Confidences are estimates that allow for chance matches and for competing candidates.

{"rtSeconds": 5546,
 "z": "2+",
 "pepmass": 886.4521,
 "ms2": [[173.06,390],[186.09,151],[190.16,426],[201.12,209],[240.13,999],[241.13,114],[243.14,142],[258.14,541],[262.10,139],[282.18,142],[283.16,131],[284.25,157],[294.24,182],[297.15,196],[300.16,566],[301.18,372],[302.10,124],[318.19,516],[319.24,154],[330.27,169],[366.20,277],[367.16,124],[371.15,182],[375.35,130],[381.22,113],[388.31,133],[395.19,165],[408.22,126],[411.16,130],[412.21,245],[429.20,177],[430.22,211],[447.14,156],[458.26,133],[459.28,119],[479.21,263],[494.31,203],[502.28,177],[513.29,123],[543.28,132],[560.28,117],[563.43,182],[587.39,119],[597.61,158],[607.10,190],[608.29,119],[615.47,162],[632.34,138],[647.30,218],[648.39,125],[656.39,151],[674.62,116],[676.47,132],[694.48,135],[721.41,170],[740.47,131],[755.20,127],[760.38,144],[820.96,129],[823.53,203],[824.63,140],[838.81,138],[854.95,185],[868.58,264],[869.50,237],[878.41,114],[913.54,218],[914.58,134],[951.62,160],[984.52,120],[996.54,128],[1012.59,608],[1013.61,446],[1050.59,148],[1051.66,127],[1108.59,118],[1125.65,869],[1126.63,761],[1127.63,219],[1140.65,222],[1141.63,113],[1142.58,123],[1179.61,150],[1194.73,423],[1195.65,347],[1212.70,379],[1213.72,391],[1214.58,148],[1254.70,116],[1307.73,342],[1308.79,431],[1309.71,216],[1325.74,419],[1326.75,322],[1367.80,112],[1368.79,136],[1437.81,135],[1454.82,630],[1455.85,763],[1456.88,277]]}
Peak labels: b3-H2O at 240.13, b11 at 1125.65, b11 13C at 1126.63, b14 at 1454.82, b10 at 1012.59, y3-H2O at 300.16, b3 at 258.14, y3 at 318.19, b10 13C at 1013.61, b13-NH3 at 1308.79, y2 at 190.16, b12-H2O at 1194.73, b13 at 1325.74, y2-NH3 at 173.06, b12 at 1212.70, b12-H2O 13C at 1195.65, b13-H2O at 1307.73, b13 13C at 1326.75, y11 at 1140.65, b9 at 913.54, y6 at 647.30, b13-NH3 13C at 1309.71, y4-NH3 at 430.22, y4-H2O at 429.20, b5-NH3 at 502.28, y4 at 447.14, y7 at 760.38, b6 at 632.34, b14-NH3 at 1437.81, b9 13C at 914.58, y5-NH3 at 543.28, y9 at 996.54, b11-NH3 at 1108.59, y5 at 560.28, y11 13C at 1141.63, y13 at 1367.80
Leading candidate: GSIFNLGSHVLSLEQGN
Chance of being right: 0.99
Other possibilities: none close
PTMs: none | Formula: C77H122N22O26 | Precursor error: -0.2 ppm | Explained intensity: 52% | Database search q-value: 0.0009 | Cleavage: one end was not made by the enzyme

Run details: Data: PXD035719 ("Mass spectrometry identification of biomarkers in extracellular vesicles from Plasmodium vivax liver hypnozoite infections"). Experimental condition: material: plasma extracellular vesicles. For digestion, trypsin was used. Precursors were fragmented using HCD; instrument: Orbitrap Fusion Lumos. Fragments were measured at unit resolution, so match them within 0.5 m/z.